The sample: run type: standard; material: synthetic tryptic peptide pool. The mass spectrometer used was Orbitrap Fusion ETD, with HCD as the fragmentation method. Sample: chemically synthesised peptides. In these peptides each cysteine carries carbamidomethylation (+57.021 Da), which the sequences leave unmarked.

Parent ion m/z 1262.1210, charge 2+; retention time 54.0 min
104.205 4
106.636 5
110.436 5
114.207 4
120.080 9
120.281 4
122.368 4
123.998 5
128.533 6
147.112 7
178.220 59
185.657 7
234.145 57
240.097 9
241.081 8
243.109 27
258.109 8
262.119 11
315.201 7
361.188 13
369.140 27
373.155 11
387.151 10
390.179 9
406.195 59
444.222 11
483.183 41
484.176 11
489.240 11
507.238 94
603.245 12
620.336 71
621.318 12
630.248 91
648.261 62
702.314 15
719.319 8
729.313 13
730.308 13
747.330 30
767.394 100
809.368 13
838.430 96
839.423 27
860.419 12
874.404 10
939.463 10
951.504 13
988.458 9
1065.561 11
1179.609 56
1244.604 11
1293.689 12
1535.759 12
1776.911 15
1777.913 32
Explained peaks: y1 +K = 147.112, y2 +S = 234.145, y4 +GD = 406.195, y5 +T = 507.238, y6 +L = 620.336, y7 +F = 767.394, y8 +A = 838.430, y9 +L = 951.504, y10 +N = 1065.561, y11 +N = 1179.609, y14 +NEI = 1535.759, y16 +IQ = 1776.911, b3 +EEQ = 387.151, b5 +NF = 648.261, b6 +V = 747.330, b7 +I = 860.419, b8 +Q = 988.458, y5-18 = 489.240, b2-18 = 241.081, b3-18 = 369.140, b4-18 = 483.183, b4-17 = 484.176, b5-18 = 630.248, b6-18 = 729.313, b6-17 = 730.308, internal EQ-18 = 240.097, internal QN = 243.109, internal EQ = 258.109, internal NF = 262.119, internal NFV = 361.188, internal QNF = 390.179, immonium F = 120.080, y8 M+1 = 839.423, y16 M+1 = 1777.913
Peptide candidates:
#1 EEQNFVIQNEINNLAFLTGDSK, 99%
Elemental formula: C110H171N29O39
Calculated monoisotopic mass: 2522.2289 Da
Error: -0.6 ppm
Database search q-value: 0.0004
Precursor neutral mass: 2522.227 Da